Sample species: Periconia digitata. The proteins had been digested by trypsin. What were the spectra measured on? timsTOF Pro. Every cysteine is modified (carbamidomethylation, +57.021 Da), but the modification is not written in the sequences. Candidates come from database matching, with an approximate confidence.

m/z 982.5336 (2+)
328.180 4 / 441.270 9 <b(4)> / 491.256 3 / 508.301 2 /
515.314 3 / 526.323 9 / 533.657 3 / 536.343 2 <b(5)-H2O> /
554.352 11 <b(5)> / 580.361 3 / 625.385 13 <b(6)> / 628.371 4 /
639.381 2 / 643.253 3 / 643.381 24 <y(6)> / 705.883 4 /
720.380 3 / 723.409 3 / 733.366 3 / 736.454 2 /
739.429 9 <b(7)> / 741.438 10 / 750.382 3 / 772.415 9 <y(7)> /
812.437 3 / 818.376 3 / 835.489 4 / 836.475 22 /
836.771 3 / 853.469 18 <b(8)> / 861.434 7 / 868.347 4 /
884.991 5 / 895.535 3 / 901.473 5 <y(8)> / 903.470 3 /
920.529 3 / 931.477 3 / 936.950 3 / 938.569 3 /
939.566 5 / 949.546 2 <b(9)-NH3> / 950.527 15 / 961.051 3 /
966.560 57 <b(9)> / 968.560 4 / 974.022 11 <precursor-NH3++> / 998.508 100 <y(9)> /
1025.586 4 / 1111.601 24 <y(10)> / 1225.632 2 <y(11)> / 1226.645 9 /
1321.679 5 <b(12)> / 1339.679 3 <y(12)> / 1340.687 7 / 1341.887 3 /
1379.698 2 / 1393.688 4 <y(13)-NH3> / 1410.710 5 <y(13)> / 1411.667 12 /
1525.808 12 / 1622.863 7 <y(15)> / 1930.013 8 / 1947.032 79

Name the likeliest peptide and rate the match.
* LLDVLANNLPEEGPLQTK	99%

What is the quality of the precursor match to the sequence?
Calculated m/z: 982.5386; error: -5.1 ppm.

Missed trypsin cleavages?
Missed cleavages: none.